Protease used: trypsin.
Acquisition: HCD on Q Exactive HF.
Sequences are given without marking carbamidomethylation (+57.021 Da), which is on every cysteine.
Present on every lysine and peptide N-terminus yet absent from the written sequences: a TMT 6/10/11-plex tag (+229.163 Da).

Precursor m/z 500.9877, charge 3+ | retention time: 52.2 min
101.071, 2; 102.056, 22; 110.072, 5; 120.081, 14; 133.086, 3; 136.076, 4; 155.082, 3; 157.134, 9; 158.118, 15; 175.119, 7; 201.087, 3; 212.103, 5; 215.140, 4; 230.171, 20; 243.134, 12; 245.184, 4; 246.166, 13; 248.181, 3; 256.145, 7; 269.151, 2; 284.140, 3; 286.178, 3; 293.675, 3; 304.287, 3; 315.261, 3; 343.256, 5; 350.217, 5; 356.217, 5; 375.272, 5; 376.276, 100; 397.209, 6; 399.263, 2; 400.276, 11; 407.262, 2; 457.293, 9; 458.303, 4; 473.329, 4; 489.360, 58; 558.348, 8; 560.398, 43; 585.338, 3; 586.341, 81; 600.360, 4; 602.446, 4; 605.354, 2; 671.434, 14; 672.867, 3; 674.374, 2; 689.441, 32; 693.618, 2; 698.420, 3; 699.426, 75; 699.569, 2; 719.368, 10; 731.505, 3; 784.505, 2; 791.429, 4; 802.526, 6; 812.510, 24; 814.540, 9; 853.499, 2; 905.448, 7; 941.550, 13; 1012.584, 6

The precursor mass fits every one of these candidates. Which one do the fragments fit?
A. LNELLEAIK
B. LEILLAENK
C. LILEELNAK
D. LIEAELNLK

A, which is LNELLEAIK. Matched b and y ion counts: 12 for A, 2 for B, 2 for C and 5 for D.

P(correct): 0.99
Peak identities:
376.28  y1
489.36  y2
245.18  y2^2
560.40  y3
689.44  y4
802.53  y5
343.26  b1
586.34  b3
699.43  b4
812.51  b5
941.55  b6
1012.58  b7
671.43  y4-H2O
315.26  a1
558.35  a3
201.09  internal EA
215.14  internal EL-CO
243.13  internal EL
356.22  internal ELL
102.06  E immonium
230.17  whole tag